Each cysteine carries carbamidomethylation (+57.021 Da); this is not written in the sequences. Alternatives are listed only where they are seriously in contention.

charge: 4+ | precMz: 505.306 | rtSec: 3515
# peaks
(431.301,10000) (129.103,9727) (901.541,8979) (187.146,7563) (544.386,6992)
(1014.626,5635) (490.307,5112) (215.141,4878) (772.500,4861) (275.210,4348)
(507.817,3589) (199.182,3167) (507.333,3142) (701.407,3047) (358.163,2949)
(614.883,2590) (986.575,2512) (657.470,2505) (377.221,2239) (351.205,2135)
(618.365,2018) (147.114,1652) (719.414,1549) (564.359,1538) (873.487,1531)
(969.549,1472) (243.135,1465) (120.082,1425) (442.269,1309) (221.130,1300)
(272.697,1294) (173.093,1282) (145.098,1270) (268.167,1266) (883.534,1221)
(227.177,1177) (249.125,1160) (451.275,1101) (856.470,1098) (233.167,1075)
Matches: {"KTFLQTATLIEDILGVKK": "99%"}
Modified residues: none; Calculated monoisotopic mass: 2017.1823 Da; Protein: Short transient receptor potential channel 4-associated protein (TRPC4AP, Q8TEL6); Residues: 202-219; Organism: Homo sapiens; Neutral mass: 2017.195 Da; Order taken from the database: K1-F3, G15-V16
Interpreted peaks: 120.08: immonium F; 129.10: y1-H2O; 145.10: int TA-CO; 147.11: y1; 173.09: int TA; 187.15: int TL-CO; 199.18: int LI-CO; 215.14: int TL; 221.13: int TF-CO; 227.18: int LI; 243.14: int IE; 249.13: int TF; 272.70: y5++; 275.21: y2; 351.21: b6-H2O++; 358.16: int IED; 377.22: b3; 431.30: y4; 442.27: y8-H2O++; 451.28: y8++; 490.31: b4; 507.82: y9++; 544.39: y5; 564.36: y10++; 614.88: y11++; 618.37: b5; 657.47: y6; 701.41: b6-H2O; 719.41: b6; 772.50: y7; 873.49: b8-H2O; 883.53: y8-H2O; 901.54: y8; 986.58: b9-H2O; 1014.63: y9

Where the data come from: Sample organism: Homo sapiens. Proteins were proteolysed with trypsin. The spectra were recorded with HCD fragmentation.